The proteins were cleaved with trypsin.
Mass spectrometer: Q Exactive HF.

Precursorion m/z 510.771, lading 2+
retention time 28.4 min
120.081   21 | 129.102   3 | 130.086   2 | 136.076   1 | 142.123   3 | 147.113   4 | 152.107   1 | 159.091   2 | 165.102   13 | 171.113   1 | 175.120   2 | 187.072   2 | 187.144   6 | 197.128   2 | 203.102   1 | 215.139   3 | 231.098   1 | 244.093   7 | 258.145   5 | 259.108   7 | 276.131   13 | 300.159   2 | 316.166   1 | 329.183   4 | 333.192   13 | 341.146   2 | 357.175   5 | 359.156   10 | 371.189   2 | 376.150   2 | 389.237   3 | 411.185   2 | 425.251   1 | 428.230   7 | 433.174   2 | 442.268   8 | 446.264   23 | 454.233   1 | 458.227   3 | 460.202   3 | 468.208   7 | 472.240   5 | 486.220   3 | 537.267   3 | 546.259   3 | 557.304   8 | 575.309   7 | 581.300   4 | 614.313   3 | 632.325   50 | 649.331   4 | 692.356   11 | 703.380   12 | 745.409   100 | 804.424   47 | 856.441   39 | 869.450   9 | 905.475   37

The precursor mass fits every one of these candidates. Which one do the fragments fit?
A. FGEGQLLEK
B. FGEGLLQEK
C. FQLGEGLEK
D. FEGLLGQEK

FQLGEGLEK, listed as C. The matched b and y ions number 2 for A, 1 for B, 7 for C and 1 for D.

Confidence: 99%
What each peak is: 120.081 immonium F | 129.102 y(1)-H2O | 130.086 y(1)-NH3 | 147.113 y(1) | 171.113 internal LG | 187.072 internal GE | 244.093 internal GEG | 258.145 y(2)-H2O | 259.108 b(2)-NH3 | 276.131 b(2) | 357.175 internal LGEG | 389.237 y(3) | 428.230 b(4)-H2O | 446.264 y(4) | 557.304 y(5)-H2O | 575.309 y(5) | 614.313 y(6)-H2O | 632.325 y(6) | 745.409 y(7) | 856.441 y(8)-NH3